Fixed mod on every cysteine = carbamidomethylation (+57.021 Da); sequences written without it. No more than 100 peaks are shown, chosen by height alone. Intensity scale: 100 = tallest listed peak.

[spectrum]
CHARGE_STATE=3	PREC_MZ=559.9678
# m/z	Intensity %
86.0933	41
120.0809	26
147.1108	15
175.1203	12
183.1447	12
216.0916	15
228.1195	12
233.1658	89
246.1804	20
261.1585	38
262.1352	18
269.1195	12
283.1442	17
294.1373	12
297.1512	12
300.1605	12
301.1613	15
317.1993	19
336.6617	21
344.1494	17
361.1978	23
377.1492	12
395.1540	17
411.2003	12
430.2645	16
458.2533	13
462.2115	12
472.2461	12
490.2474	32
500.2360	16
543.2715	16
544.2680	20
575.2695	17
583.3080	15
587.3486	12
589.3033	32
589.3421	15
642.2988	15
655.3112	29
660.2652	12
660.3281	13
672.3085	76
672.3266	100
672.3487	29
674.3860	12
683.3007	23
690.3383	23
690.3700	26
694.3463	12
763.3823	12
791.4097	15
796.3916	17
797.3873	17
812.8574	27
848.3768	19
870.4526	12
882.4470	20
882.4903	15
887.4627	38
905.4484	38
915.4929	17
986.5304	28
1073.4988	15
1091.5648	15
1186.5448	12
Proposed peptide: IFVGGLSVNTTVEDVK - almost certain
Mods: none; Theoretical neutral mass: 1676.8985 Da; Precursor error: -10.1 ppm; Intensity explained: 35%; Bond coverage: 9 of 15; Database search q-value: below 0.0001; Protein's organism: Homo sapiens; Observed mass: 1676.882 Da
Peak labels: y1 at 147.1108; y2 at 246.1804; y4 at 490.2474; y6 at 690.3700; y7 at 791.4097; y8 at 905.4484; y10 at 1091.5648; b2 at 261.1585; b6 at 587.3486; b7 at 674.3860; y4-H2O at 472.2461; y6-H2O at 672.3487; y8-H2O at 887.4627; y9-H2O at 986.5304; b9-NH3 at 870.4526; a2 at 233.1658; immonium L/I at 86.0933; immonium F at 120.0809

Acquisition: Sample species: Homo sapiens. Sample conditions: strain: 585A1 induced pluripotent stem cell line; material: cells. Proteins were cut into peptides with trypsin. Instrument used: TripleTOF 5600.